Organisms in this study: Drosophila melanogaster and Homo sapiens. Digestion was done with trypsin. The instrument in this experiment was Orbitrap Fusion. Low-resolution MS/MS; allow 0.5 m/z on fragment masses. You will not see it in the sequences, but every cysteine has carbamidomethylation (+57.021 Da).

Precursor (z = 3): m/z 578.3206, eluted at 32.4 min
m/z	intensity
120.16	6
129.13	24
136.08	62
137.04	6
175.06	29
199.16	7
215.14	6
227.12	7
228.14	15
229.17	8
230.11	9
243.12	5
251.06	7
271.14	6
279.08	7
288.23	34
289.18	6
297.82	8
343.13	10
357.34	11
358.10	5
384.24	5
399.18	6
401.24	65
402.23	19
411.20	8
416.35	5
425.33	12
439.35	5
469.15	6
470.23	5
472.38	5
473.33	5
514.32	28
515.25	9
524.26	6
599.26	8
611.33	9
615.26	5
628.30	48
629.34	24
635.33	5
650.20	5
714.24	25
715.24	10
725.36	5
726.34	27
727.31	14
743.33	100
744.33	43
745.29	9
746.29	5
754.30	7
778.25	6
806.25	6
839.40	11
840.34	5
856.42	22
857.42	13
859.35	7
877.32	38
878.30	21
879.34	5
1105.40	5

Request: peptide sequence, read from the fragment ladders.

Precursor neutral mass is 1731.940 Da (m/z 578.3206, charge state 3+).

y ions: C-terminus first, starting mass water plus a proton (19.018):
y1 175.06: +156.04 = R
y2 288.23: +113.17 = L/I
y3 401.24: +113.01 = L/I
y4 514.32: +113.08 = L/I
y5 628.30: +113.98 = N
y6 743.33: +115.03 = D
y7 856.42: +113.09 = L/I
Taking the last y ion from MH+ leaves 876.53 = an open gap

In the b series, reading runs from the N-terminus and begins at a proton (1.007):
b2 228.14: +227.13 = a gap that fits A + R, or K/Q + V, or L/I + N (order open)
b3 357.34: +129.20 = E
b5 599.26: +241.92 = a gap that fits E + L/I, or K/Q + N (order open)
b6 714.24: +114.98 = D
b7 877.32: +163.08 = Y
b9 1105.40: +228.08 = a gap that fits D + L/I, or E + V, or M + P, or N + N (order open)

Putting the steps together: [227.13]E[241.92]DYLDNLLLR. This is not a full sequence. L = Leu or Ile.

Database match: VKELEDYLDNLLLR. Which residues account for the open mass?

Gap 227.13 -> VK (227.163)
Gap 241.92 -> LE (242.127)
The peptide's calculated mass is 1731.941 Da.

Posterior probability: 99%
What each peak is: y6 (743.33) | y3 (401.24) | Imm-Y (136.08) | y5 (628.30) | y6 isotope (744.33) | b7 (877.32) | y2 (288.23) | y1 (175.06) | y4 (514.32) | y6-NH3 (726.34) | b6 (714.24) | y5 isotope (629.34) | y7 (856.42) | b7 isotope (878.30) | y3 isotope (402.23) | b2 (228.14) | y6-NH3 isotope (727.31) | y7 isotope (857.42) | y7-NH3 (839.40) | b3 (357.34) | b6 isotope (715.24) | y4 isotope (515.25) | y5-NH3 (611.33) | b5 (599.26) | b7-H2O (859.35) | y2-NH3 (271.14) | y7-NH3 isotope (840.34) | y3-NH3 (384.24) | b9 (1105.40) | y6-H2O (725.36) | b7 2+ (439.35)